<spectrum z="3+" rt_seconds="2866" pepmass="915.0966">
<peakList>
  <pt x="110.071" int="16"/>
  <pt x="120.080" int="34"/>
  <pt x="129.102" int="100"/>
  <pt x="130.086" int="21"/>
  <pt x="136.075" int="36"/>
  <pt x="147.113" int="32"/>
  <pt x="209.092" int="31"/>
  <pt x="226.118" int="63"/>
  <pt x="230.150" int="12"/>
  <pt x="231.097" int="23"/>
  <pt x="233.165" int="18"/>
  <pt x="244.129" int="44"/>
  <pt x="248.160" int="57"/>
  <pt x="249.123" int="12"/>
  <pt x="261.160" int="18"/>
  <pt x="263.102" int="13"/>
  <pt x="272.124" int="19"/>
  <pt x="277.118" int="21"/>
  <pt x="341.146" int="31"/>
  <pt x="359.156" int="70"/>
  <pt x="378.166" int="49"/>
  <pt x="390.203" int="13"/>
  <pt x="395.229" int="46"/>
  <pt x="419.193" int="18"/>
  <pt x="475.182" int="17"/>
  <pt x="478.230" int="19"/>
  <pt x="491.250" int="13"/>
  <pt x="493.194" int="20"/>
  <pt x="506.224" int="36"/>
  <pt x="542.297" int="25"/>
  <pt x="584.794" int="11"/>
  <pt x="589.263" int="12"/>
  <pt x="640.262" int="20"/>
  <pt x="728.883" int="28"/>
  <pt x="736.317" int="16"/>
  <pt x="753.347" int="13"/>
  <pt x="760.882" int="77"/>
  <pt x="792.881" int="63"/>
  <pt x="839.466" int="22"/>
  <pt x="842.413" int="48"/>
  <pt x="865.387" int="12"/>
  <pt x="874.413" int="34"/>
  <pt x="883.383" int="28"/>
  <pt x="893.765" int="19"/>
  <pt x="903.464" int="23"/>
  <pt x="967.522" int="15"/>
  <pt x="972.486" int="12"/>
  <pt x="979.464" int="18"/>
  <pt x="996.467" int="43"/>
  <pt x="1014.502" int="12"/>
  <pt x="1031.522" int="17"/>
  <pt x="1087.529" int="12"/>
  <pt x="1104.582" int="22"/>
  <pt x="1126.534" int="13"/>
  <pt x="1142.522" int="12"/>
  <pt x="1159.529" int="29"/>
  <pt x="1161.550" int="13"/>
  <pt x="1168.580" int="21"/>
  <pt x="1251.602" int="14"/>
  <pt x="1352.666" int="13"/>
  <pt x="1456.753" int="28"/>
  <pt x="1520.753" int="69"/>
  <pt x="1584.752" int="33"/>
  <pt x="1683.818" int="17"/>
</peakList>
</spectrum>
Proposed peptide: DKDFTEFIYPATM[+15.9949]HQTM[+15.9949]LFFTK, probability 99%
Mods: oxidation on M13 and oxidation on M17; Elemental formula: C127H183N27O37S2; Mass error: -1.1 ppm; Bonds covered: 14 of 21; Precursor neutral mass: 2742.268 Da; Stretches of unproven order: D1-K2, T5-E6, P10-M13, T16-L18
Fragment assignments:
mz,ion
129.102,y1-H2O
760.882,y13-CH4SO++
359.156,b3
1520.753,y13-CH4SO
226.118,b2-H2O
792.881,y13++
248.160,y2
378.166,internal FTE
842.413,y14-CH4SO++
395.229,y3
244.129,b2
996.467,b8
506.224,b4
136.075,Y immonium
120.080,F immonium
874.413,y14++
1584.752,y13
147.113,y1
341.146,b3-H2O
1159.529,b9
883.383,b7
542.297,y4
231.097,internal TE
903.464,y7
839.466,y7-CH4SO
1104.582,y9-CH4SO
277.118,internal EF
130.086,y1-NH3
1168.580,y9
493.194,internal DFTE
478.230,a4
893.765,prec-CH4SO+++
233.165,internal FI-CO
261.160,internal FI
1683.818,y14-CH4SO
1031.522,y8
736.317,b6
110.071,H immonium
967.522,y8-CH4SO
491.250,internal TEFI
390.203,internal EFI
263.102,internal DF
1352.666,y11-CH4SO
230.150,y2-H2O
589.263,b5-H2O
249.123,internal FT
1014.502,y8-NH3
584.794,y9++

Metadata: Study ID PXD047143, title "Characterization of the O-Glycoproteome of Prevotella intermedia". The sample was taken from Prevotella intermedia ATCC 25611 = DSM 20706. Recorded for this sample: strain: ATCC 25611. Digestion enzyme: trypsin. MS/MS acquired on Orbitrap Fusion Lumos.